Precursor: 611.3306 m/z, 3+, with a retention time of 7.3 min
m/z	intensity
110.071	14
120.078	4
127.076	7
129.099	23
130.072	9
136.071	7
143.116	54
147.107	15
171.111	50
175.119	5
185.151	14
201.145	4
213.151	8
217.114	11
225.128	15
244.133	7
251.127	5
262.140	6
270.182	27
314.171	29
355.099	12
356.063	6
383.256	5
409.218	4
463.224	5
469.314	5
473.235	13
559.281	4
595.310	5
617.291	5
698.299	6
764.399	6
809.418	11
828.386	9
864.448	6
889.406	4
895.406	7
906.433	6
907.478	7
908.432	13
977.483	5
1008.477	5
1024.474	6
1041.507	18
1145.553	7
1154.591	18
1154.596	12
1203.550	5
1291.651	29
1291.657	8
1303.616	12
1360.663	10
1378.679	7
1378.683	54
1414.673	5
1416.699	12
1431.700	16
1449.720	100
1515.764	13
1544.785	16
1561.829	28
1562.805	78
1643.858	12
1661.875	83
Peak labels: 110.071 is H immonium, 143.116 is a(2), 171.111 is b(2), 244.133 is y(2)-H2O, 262.140 is y(2), 270.182 is b(3), 409.218 is int LASH, 473.235 is y(4), 617.291 is y(6), 828.386 is y(8), 1024.474 is y(10)-NH3, 1041.507 is y(10), 1154.591 is y(11), 1291.651 is y(12), 1360.663 is y(13)-H2O, 1378.683 is y(13), 1431.700 is y(14)-H2O, 1449.720 is y(14), 1544.785 is y(15)-H2O, 1562.805 is y(15), 1643.858 is y(16)-H2O, 1661.875 is y(16)
What it could be: {"AVVLASHLGRPNGSPNDK": "very high"}
PTMs: none | Elemental formula: C78H130N26O25 | Explained intensity: 62% | Backbone bonds with an ion: 11 of 17 | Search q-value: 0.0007 | Precursor neutral mass: 1830.970 Da

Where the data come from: Protease: trypsin.